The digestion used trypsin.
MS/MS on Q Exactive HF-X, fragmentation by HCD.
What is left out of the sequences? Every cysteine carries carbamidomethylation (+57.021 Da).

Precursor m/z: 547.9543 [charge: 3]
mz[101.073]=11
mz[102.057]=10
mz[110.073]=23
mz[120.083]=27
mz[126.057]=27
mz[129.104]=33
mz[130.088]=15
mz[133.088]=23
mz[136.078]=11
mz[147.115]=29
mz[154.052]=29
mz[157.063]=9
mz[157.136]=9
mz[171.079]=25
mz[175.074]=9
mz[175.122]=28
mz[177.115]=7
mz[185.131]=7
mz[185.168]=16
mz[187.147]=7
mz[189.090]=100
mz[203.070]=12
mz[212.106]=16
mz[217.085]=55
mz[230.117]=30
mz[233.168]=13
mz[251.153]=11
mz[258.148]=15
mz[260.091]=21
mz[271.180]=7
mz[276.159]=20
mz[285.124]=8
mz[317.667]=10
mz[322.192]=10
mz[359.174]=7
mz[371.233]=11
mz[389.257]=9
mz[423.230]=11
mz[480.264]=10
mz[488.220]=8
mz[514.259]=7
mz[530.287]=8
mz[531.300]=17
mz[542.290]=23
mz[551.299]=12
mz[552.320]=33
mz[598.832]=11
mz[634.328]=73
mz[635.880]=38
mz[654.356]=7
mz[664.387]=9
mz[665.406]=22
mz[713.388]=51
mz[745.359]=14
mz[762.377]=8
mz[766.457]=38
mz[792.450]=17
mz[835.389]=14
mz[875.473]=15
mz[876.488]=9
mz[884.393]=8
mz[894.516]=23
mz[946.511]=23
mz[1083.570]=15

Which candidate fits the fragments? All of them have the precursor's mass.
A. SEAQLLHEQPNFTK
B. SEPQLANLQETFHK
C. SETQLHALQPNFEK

C fits best.

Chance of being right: 0.99
Marked peaks: 147.115: y1; 276.159: y2; 423.230: y3; 634.328: y5; 317.667: y5²⁺; 875.473: y7; 946.511: y8; 1083.570: y9; 542.290: y9²⁺; 598.832: y10²⁺; 713.388: y12²⁺; 217.085: b2; 129.104: y1-H2O; 130.088: y1-NH3; 258.148: y2-H2O; 745.359: y6-NH3; 189.090: a2; 157.136: AL-CO internal; 185.131: AL internal; 212.106: PN internal; 230.117: TQ internal; 251.153: LH internal; 322.192: LHA internal; 359.174: PNF internal; 480.264: TQLH internal; 488.220: PNFE internal; 101.073: immonium Q; 102.057: immonium E; 110.073: immonium H; 120.083: immonium F
Probable co-eluting peptide: SDGATLYITR/2 at m/z 548.80, with 175.122: y1; 203.070: b2; 260.091: b3; 389.257: y3; 552.320: y4; 665.406: y5; 766.457: y6; 894.516: y8